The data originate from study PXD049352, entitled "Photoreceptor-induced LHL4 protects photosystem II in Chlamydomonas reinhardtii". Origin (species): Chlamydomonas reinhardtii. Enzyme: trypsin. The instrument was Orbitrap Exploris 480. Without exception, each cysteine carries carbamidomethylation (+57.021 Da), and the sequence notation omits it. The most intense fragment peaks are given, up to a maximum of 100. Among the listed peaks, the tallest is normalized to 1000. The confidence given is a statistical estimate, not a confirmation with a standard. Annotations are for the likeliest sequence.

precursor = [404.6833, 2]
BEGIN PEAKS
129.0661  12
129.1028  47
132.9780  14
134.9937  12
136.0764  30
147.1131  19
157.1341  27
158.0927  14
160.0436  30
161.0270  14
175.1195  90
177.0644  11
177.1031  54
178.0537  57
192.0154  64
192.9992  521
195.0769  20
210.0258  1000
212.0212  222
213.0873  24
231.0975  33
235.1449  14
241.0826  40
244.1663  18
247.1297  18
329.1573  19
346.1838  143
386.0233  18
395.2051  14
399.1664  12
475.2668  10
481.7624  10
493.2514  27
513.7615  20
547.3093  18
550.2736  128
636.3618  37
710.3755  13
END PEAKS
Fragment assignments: [(346.1838, "y3"), (550.2736, "y5"), (175.1195, "y1"), (241.0826, "b2-H2O"), (231.0975, "a2"), (493.2514, "y4"), (329.1573, "y3-NH3"), (247.1297, "y4^2"), (158.0927, "y1-NH3")]
Putative peptide: EEGFGNR
Estimated confidence: confident
Mods: none | Formula: C33H49N11O13 | Theoretical neutral mass: 807.3511 Da | Mass error: +1.1 ppm | Bond coverage: 4 of 6 | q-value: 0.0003 | From protein: Uncharacterized protein (CHLRE_03g164000v5, A8IFN3) | Residues: 137-143 | Organism: Chlamydomonas reinhardtii | Neutral mass: 807.352 Da | Stretches of unproven order: G5-N6